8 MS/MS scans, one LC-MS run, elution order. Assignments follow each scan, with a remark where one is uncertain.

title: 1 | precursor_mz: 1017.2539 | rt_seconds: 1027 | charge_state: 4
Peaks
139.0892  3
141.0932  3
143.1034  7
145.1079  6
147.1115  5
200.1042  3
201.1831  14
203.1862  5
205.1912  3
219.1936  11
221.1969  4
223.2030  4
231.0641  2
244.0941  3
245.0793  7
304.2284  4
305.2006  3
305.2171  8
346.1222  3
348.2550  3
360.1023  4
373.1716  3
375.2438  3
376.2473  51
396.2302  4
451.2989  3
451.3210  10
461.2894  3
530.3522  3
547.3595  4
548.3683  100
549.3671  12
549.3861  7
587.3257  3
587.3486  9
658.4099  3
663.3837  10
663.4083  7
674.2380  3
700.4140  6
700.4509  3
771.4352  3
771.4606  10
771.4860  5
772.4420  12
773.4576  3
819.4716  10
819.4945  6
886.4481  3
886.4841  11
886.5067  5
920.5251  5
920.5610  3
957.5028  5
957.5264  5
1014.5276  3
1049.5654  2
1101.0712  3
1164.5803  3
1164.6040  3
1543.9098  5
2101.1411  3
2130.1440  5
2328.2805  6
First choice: [+304.2054]-APNLAN[+0.9840]AGPK[+304.2054]PESSSVAQDDEDVDETGVDPK[+304.2054]
Confidence: probable, 90%
Calculated monoisotopic mass: 4065.0430 Da
Peak labels: y1 +K[+304.2054] (451.32), y2 +P (548.37), y3 +D (663.41), y5 +GV (819.49), y6 +T (920.53), y7 +E (1049.57), y8 +D (1164.60), b1 +[+304.2054]-A (376.25), b3 +PN (587.35), b5 +LA (771.46), b6 +N[+0.9840] (886.48), b7 +A (957.53), b10 +GPK[+304.2054] (1543.91), b10++ (772.44), b16 (2130.14), a1 (348.26), AQ internal (200.10), DET internal (346.12), DDE internal (360.10), TGVD internal (373.17), y2 isotope (549.37)

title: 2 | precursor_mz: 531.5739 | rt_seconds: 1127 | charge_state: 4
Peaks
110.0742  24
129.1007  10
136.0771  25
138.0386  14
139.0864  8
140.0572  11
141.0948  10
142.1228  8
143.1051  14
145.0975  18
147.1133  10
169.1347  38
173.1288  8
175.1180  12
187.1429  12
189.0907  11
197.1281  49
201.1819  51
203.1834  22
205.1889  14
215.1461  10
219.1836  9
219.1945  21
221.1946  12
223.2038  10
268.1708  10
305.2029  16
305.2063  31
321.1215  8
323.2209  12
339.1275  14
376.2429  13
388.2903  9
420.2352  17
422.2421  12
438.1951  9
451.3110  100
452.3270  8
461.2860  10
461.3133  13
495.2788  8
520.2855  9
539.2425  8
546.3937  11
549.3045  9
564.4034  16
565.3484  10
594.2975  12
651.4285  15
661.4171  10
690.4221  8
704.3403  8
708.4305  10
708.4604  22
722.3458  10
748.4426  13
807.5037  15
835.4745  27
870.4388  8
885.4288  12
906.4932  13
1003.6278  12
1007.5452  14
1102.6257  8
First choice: ITASSDLK[+304.2054]PVVGSIK[+304.2054]
Confidence: likely, 70%
Also possible: another sequence or form (unlikely, 30%)
Peak labels: y1 +K[+304.2054] (451.31), y2 +I (564.40), y3 +S (651.43), y4 +G (708.46), y7 +PVV (1003.63), b11++ (708.43), y2-H2O (546.39), b2-H2O (197.13), b3-H2O (268.17), b8-H2O (1102.63), a2 (187.14), DLK[+304.2054] internal (661.42), SDLK[+304.2054] internal (748.44)

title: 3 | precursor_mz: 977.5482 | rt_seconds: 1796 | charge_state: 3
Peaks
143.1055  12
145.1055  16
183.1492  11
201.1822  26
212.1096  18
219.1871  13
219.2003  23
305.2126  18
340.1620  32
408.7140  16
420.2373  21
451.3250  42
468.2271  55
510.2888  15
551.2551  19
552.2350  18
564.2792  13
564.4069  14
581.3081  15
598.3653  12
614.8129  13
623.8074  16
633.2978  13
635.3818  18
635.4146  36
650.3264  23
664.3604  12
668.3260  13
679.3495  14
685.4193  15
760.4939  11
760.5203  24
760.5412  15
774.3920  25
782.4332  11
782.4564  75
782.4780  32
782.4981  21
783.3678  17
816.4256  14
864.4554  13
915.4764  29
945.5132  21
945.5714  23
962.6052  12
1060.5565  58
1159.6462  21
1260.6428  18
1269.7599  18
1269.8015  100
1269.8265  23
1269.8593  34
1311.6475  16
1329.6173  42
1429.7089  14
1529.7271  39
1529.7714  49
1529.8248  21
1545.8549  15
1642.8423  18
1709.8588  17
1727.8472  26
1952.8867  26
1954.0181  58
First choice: [+304.2054]-DATSHVTETTVTLPPITTPVIK[+304.2054] selected as M+1
Confidence: confident, 99%
Calculated monoisotopic mass: 2928.6633 Da
Peak labels: y1 +K[+304.2054] (451.33), y2 +I (564.41), y4 +PV (760.52), y6 +TT (962.61), y9 +PPI (1269.80), y9++ (635.41), b1 +[+304.2054]-D (420.24), b4 +ATS (679.35), b5 +H (816.43), b5++ (408.71), b6 +V (915.48), b9++ +TET (623.81), b12++ +TVT (774.39), y6-NH3 (945.57), b8-H2O++ (564.28), b9-H2O++ (614.81), b12-H2O (1529.77), b13-H2O (1642.84), PPITT internal (510.29), whole tag (305.21)

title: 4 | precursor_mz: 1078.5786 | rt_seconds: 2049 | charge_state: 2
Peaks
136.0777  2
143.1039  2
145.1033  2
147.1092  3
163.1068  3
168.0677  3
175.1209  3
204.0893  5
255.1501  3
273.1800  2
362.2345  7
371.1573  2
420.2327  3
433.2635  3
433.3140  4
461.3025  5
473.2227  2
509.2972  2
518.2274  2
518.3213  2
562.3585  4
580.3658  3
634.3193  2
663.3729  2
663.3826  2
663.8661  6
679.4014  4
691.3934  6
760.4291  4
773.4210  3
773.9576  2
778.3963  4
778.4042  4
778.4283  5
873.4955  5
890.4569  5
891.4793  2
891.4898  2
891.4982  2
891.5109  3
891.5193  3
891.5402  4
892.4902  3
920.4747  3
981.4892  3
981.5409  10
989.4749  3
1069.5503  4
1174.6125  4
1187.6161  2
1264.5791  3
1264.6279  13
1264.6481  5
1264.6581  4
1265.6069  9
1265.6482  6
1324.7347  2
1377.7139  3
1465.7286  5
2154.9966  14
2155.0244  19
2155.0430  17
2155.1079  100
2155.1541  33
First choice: [+304.2054]-GVTESIPAN[+0.9840]SFLAYQPR selected as M+1
Confidence: likely, 80%
Also possible: another sequence or form (unlikely, 20%)
Peak labels: y1 +R (175.12), y5 (634.32), y11 (1264.63), y12 +I (1377.71), b1 +[+304.2054]-G (362.23), b2 +V (461.30), b3 +T (562.36), b4 +E (691.39), b5 +S (778.43), b6 +I (891.51), b9 +PAN[+0.9840] (1174.61), y2-NH3 (255.15), b5-H2O (760.43), b6-H2O (873.50), a2 (433.31), precursor-NH3++ (1069.55), Y immonium (136.08)

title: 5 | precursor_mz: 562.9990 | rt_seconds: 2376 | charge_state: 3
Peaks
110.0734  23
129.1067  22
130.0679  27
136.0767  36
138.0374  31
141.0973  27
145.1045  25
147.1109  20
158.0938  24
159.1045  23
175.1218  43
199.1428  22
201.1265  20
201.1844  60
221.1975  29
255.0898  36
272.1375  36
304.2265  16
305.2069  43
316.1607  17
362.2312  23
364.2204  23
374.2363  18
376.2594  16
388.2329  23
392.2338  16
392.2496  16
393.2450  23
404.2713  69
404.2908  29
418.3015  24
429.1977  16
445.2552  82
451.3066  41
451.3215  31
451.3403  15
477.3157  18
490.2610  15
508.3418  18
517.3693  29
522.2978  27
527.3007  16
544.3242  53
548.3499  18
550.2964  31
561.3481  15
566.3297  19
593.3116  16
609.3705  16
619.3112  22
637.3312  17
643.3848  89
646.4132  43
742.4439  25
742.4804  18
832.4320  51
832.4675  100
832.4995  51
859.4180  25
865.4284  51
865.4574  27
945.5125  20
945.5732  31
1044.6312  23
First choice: [+304.2054]-VLEADIVVVGVGGR
Confidence: confident, 99%
Calculated monoisotopic mass: 1685.9983 Da
From protein: monodehydroascorbate reductase (NADH) (Ahy_A02g005596, A0A445E7N6)
Location: 248-261
Peak labels: y1 +R (175.12), y4 +VGG (388.23), y5 +G (445.26), y6 +V (544.32), b2 +[+304.2054]-VL (517.37), b3 +E (646.41), b7 (1044.63), y1-NH3 (158.09), y3-NH3 (272.14), y6-NH3 (527.30), LEAD internal (429.20)

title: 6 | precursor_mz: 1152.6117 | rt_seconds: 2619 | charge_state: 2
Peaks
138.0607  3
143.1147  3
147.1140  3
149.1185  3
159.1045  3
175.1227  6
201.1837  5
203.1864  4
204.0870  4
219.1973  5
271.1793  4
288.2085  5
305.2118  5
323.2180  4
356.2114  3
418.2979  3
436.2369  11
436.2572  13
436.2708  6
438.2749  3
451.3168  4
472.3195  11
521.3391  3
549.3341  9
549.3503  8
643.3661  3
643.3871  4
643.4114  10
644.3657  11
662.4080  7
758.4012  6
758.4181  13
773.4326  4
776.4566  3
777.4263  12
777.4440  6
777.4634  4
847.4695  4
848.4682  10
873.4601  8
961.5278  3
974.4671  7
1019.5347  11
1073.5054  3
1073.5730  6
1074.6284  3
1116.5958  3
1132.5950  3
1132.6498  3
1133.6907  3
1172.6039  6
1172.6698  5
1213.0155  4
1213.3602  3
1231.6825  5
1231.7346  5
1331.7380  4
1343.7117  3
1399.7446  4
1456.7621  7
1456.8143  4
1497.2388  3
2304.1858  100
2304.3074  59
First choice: [+304.2054]-MLLDAGGGIVVTN[+0.9840]DGNAILR
Confidence: probable, 85%
Also possible: [+304.2054]-MLLDAGGGIVVTNDGN[+0.9840]AILR (unlikely, 10%)
These differ only in where the modification sits.
Calculated monoisotopic mass: 2303.2462 Da
Peak labels (top candidate): y2 +LR (288.21), y4 +AI (472.32), y6 +GN (643.39), y7 +D (758.42), y9 +TN[+0.9840] (974.47), y10 +V (1073.57), y11 +V (1172.60), y12++ +I (643.37), y14 +GG (1399.74), y15 +G (1456.76), b1 +[+304.2054]-M (436.26), b2 +L (549.33), b3 +L (662.41), b4 +D (777.44), b5 +A (848.47), b8 +GGG (1019.53), b9 +I (1132.65), b10 +V (1231.68), y2-NH3 (271.18), a2 (521.34), whole tag (305.21)

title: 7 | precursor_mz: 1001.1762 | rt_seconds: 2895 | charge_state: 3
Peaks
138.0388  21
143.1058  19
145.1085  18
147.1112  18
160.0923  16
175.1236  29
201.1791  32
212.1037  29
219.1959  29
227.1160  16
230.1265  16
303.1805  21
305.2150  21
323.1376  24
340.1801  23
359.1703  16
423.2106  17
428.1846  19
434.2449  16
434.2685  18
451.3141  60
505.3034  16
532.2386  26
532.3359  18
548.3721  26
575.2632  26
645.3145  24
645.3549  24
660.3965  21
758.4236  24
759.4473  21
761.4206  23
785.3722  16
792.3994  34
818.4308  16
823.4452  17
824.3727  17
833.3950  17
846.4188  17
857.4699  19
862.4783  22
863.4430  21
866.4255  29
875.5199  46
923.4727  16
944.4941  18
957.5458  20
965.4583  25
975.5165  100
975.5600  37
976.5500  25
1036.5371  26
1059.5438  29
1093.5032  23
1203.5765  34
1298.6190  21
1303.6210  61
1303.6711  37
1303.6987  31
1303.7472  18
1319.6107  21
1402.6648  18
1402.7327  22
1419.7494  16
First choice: [+304.2054]-EAANATLPNFSFLDSGDSVIINDQR selected as M+3
Confidence: unlikely, 25%
Also possible: another sequence or form (likely, 75%)
Peak labels: y2 +QR (303.18), y4 +ND (532.24), y6 +II (758.42), y7 +V (857.47), y9 +DS (1059.54), y11 +SG (1203.58), y15++ (833.40), b5 (761.42), b7 +TL (975.56), b7-H2O (957.55), b11-H2O (1402.73), whole tag (305.22)

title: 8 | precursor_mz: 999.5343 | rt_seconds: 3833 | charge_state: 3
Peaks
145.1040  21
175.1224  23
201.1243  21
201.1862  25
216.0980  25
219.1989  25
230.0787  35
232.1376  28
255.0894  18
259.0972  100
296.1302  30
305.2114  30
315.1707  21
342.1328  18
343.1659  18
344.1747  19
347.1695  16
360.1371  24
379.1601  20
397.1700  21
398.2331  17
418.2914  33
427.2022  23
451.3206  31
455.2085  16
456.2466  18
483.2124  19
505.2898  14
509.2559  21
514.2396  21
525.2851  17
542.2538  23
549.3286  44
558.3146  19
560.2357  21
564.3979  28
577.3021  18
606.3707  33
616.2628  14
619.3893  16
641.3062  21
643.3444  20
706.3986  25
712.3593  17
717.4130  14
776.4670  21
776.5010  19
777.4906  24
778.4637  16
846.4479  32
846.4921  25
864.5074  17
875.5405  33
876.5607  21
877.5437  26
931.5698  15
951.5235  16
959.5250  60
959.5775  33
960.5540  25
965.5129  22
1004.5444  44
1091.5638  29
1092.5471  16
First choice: [+304.2054]-LMPAELPESTLFSALSGAGIVFLDGR selected as M+1
Confidence: likely, 80%
Also possible: another sequence or form (unlikely, 20%)
Peak labels: y1 +R (175.12), y2 +G (232.14), y3 +D (347.17), y6 +VFL (706.40), y10 (1004.54), y11 +S (1091.56), b1 +[+304.2054]-L (418.29), b2 +M (549.33), b4 +PA (717.41), b5 +E (846.45), b6 +L (959.53), whole tag (305.21)

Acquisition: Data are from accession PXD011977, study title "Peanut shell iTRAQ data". Sample origin: Arachis hypogaea. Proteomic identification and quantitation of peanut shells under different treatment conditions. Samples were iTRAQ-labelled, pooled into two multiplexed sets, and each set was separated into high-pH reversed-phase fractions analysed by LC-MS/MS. The sample: run type: fraction series; material: shell; extract: high-pH reversed-phase peptide fraction; itraq channels: mixed treatment conditions. Enzyme used for proteolysis: trypsin. Acquisition instrument: TripleTOF 5600.